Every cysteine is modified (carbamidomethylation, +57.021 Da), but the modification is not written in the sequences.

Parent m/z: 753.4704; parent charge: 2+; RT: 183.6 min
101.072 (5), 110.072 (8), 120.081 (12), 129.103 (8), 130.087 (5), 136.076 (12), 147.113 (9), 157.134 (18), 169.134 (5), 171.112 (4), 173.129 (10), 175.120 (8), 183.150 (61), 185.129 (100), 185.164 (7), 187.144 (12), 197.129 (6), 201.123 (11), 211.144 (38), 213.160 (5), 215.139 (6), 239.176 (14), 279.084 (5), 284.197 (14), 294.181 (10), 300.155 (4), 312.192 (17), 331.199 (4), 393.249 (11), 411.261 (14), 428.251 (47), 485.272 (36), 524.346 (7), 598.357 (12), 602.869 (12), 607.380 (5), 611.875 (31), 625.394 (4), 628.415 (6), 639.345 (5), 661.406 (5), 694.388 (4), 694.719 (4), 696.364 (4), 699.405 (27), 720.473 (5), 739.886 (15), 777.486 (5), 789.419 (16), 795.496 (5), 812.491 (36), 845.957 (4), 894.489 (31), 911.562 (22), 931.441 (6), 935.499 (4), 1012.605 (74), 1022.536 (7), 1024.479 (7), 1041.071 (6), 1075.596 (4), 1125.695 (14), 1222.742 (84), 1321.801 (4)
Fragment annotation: {"147.113": "y1 +K", "331.199": "y3 +PS", "428.251": "y4 +P", "485.272": "y5 +G", "598.357": "y6 +L", "699.405": "y7 +T", "812.491": "y8 +I", "911.562": "y9 +V", "1012.605": "y10 +T", "1125.695": "y11 +I", "1222.742": "y12 +P", "611.875": "y12^2", "1321.801": "y13 +V", "661.406": "y13^2", "185.129": "b2 +IA", "284.197": "b3 +V", "129.103": "y1-H2O", "130.087": "y1-NH3", "602.869": "y12-H2O^2", "157.134": "a2", "169.134": "internal VP-CO", "171.112": "internal AV", "173.129": "internal TV-CO", "183.150": "internal PI-CO", "185.164": "internal VI-CO", "187.144": "internal IT-CO", "197.129": "internal VP", "201.123": "internal TV", "211.144": "internal PI", "213.160": "internal VI", "215.139": "internal IT", "294.181": "internal PIT-H2O", "312.192": "internal PIT", "411.261": "internal VPIT", "524.346": "internal PITVI", "625.394": "internal PITVIT"}
Match: IAVPITVITLGPPSK
Confidence in the match: very high
Close rivals: -
Chemical formula: C71H124N16O19
Precursor mass error: +2.2 ppm
Bond coverage: 12 of 14
Protein's organism: Homo sapiens
Observed mass: 1504.926 Da

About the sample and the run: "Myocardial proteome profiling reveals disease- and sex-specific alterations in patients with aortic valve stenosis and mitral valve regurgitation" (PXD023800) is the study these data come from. The biological source of the sample is Homo sapiens. Experimental condition: run type: pooled QC; method: Q Exactive HF-X, label-free data-dependent acquisition, unfractionated. Cleaved with trypsin. Fragmentation | HCD.